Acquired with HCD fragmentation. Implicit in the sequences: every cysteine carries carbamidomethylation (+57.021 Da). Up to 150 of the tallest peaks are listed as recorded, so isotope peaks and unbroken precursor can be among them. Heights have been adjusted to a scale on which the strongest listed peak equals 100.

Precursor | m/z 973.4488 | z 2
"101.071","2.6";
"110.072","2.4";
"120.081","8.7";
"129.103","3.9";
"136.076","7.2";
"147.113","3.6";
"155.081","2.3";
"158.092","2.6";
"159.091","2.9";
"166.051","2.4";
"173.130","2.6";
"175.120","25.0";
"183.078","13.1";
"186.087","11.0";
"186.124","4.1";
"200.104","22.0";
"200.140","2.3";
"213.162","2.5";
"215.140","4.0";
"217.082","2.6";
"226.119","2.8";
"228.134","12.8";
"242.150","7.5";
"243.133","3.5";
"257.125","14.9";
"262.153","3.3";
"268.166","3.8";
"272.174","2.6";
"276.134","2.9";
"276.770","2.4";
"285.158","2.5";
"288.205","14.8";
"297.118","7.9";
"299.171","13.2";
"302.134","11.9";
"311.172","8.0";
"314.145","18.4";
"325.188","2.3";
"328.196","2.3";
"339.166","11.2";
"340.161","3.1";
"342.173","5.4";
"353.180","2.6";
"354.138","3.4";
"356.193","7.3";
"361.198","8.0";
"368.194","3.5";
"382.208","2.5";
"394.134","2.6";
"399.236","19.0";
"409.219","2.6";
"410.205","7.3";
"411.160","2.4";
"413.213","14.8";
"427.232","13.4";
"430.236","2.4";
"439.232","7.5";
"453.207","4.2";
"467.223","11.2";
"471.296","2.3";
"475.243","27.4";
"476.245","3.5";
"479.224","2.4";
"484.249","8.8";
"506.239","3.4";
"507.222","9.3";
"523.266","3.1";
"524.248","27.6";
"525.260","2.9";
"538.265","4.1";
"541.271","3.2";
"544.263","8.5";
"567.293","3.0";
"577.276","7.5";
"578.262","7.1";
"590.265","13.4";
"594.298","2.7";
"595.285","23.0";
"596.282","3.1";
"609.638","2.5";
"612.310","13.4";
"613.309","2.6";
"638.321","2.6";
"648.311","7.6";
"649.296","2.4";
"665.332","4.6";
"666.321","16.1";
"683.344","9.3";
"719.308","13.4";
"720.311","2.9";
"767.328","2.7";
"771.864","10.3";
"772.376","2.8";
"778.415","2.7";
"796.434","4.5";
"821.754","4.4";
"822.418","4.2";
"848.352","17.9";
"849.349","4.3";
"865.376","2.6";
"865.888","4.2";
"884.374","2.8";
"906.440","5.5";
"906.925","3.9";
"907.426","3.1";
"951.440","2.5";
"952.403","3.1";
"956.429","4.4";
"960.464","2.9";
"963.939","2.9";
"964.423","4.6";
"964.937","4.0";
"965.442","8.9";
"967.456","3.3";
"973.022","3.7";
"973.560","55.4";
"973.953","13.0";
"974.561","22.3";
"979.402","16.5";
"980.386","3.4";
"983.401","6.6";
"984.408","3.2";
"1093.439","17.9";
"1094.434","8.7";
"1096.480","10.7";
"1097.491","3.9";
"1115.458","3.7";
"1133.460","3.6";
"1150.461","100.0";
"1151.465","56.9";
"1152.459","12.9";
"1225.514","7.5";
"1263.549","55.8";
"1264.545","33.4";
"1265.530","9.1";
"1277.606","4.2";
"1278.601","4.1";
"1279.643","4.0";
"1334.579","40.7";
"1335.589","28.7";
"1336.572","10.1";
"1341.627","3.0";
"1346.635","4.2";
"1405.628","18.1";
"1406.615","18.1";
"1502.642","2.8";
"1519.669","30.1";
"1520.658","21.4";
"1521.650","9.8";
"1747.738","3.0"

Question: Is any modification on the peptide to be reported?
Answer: Modifications to report: none.

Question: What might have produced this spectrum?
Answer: AQGGINAALGNMEEDNWR, 0.99

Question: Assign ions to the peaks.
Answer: 175.120: y1, 361.198: y2, 475.243: y3, 590.265: y4, 719.308: y5, 848.352: y6, 979.402: y7, 1093.439: y8, 1150.461: y9, 1263.549: y10, 1334.579: y11, 1405.628: y12, 1519.669: y13, 200.104: b2, 257.125: b3, 314.145: b4, 427.232: b5, 541.271: b6, 612.310: b7, 683.344: b8, 796.434: b9, 158.092: y1-NH3, 1502.642: y13-NH3, 865.376: y16-NH3^2, 183.078: b2-NH3, 297.118: b4-NH3, 409.219: b5-H2O, 410.205: b5-NH3, 523.266: b6-H2O, 524.248: b6-NH3, 594.298: b7-H2O, 595.285: b7-NH3, 665.332: b8-H2O, 666.321: b8-NH3, 778.415: b9-H2O, 399.236: a5, 964.937: prec-NH3^2, 186.087: int QG, 200.140: int IN-CO, 228.134: int IN, 242.150: int ALG, 285.158: int GIN, 299.171: int INA, 356.193: int QGGI, 101.071: immonium Q, 159.091: immonium W, 476.245: y3 M+1, 613.309: b7 M+1, 720.311: y5 M+1, 849.349: y6 M+1, 965.442: prec-NH3^2 M+1, 1094.434: y8 M+1, 1151.465: y9 M+1, 1152.459: y9 M+2, 1264.545: y10 M+1, 1335.589: y11 M+1

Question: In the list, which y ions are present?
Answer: y1, y2, y3, y4, y5, y6, y7, y8, y9, y10, y11, y12 and y13.

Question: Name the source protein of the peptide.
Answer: Succinate dehydrogenase [ubiquinone] flavoprotein subunit, mitochondrial (SDHA, P31040), residues 103 to 120.

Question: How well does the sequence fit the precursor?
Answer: With a calculated m/z of 973.4447, the error comes to +4.2 ppm.

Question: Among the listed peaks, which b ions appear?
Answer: b2, b3, b4, b5, b6, b7, b8 and b9.